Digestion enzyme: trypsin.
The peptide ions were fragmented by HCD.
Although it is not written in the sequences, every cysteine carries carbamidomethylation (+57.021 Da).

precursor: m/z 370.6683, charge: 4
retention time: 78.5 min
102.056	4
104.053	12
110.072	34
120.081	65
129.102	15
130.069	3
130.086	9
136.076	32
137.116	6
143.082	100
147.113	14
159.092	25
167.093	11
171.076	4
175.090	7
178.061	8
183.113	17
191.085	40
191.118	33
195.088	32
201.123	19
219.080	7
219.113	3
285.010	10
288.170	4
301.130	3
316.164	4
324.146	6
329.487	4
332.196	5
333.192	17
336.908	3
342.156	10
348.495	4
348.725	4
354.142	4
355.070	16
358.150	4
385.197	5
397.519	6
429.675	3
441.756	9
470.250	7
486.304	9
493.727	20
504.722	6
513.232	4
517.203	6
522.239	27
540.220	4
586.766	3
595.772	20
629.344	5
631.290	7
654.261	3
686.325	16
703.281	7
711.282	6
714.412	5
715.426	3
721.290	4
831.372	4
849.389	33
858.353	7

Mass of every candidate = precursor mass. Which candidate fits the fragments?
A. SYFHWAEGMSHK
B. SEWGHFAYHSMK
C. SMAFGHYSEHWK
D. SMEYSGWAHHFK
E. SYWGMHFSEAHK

C = SMAFGHYSEHWK. Ion types: b and y; matched: 1 for A, 1 for B, 13 for C, 3 for D and 5 for E.

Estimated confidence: 99%
Matched peaks: 147.113 y1, 333.192 y2, 470.250 y3, 686.325 y5, 849.389 y6, 493.727 y7++, 329.487 y7+++, 522.239 y8++, 348.495 y8+++, 595.772 y9++, 397.519 y9+++, 631.290 y10++, 219.080 b2, 129.102 y1-H2O, 130.086 y1-NH3, 316.164 y2-NH3, 831.372 y6-H2O, 513.232 y8-H2O++, 586.766 y9-H2O++, 191.085 a2, 167.093 GH-CO internal, 191.118 AF-CO internal, 195.088 GH internal, 219.113 AF internal, 301.130 HY internal, 324.146 HW internal, 342.156 FGH internal, 354.142 SEH internal, 358.150 GHY internal, 517.203 HYSE internal, 540.220 SEHW internal, 102.056 E immonium, 104.053 M immonium, 110.072 H immonium, 120.081 F immonium, 136.076 Y immonium, 159.092 W immonium